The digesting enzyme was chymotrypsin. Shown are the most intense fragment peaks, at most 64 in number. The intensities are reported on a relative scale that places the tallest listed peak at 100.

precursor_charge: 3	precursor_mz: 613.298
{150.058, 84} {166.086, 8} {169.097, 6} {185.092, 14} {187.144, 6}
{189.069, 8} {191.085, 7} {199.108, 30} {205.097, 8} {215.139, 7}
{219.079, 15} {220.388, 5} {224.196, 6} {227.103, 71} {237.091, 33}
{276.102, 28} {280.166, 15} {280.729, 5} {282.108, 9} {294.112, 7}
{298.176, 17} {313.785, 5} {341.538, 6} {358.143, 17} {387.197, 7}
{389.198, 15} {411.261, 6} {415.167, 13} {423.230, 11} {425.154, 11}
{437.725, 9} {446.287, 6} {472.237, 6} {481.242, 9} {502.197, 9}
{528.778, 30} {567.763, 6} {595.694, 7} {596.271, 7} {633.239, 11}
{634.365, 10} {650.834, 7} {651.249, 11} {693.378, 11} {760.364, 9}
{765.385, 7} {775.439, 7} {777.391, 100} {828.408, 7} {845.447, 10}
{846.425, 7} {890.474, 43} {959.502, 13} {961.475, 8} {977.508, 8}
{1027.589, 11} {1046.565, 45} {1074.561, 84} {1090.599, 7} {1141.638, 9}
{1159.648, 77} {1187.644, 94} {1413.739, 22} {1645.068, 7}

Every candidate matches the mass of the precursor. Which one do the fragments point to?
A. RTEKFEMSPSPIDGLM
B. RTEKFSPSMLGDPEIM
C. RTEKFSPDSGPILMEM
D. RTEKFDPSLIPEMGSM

The answer is D.

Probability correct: 99%
Matched peaks:
| m/z | ion |
|---|---|
| 150.058 | y1+ |
| 185.092 | internal PS |
| 189.069 | internal MG |
| 199.108 | internal PE-CO |
| 219.079 | y2-H2O+ |
| 227.103 | internal PE |
| 237.091 | y2+ |
| 276.102 | y3-H2O+ |
| 280.166 | internal PSL-H2O |
| 294.112 | y3+ |
| 298.176 | internal PSL |
| 358.143 | internal PEM |
| 387.197 | b3+ |
| 389.198 | b6++ |
| 411.261 | internal PSLI |
| 415.167 | internal PEMG |
| 425.154 | y4+ |
| 437.725 | b7++ |
| 472.237 | b8-H2O++ |
| 481.242 | b8++ |
| 502.197 | internal PEMGS |
| 528.778 | b9-H2O++ |
| 633.239 | y6-H2O+ |
| 651.249 | y6+ |
| 760.364 | b6-NH3+ |
| 777.391 | b6+ |
| 961.475 | b8+ |
| 1046.565 | a9+ |
| 1074.561 | b9+ |
| 1159.648 | a10+ |
| 1187.644 | b10+ |
| 1413.739 | b12+ |